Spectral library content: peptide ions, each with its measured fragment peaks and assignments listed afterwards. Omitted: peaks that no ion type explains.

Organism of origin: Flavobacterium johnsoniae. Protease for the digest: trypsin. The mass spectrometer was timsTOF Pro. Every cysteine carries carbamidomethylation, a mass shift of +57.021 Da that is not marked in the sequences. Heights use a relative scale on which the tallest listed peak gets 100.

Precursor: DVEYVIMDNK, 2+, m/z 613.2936
215.104;6[b2] 244.132;3[y2-NH3] 261.156;4[y2] 344.143;29[b3] 359.155;6[y3-NH3]
374.171;2[internal-VEY-H2O] 376.188;16[y3] 392.184;8[internal-VEY] 474.201;6[internal-IMDN] 489.211;11[y4-H2O]
507.221;78[y4] 604.285;7[prec-H2O^2] 606.278;12[b5] 620.307;100[y5] 719.374;83[b6]
865.408;11[y7-NH3] 882.439;94[y7] 993.470;5[y8-H2O] 994.470;9[y8-NH3] 1011.482;78[y8]
Estimated confidence: 99%

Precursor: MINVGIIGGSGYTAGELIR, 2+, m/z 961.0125
359.171;36[b3] 401.290;11[y3] 430.245;18[a4] 458.243;22[b4] 515.265;87[b5]
600.353;35[a6] 611.331;31[b6-NH3] 628.347;100[b6] 724.408;24[b7-NH3] 741.428;35[b7]
759.444;13[y7] 798.445;34[b8] 855.476;15[b9] 922.510;13[y8] 942.512;13[b10]
979.519;16[y9] 1123.560;64[y11] 1180.605;92[y12] 1293.692;66[y13] 1406.785;21[y14]
Estimated confidence: 99%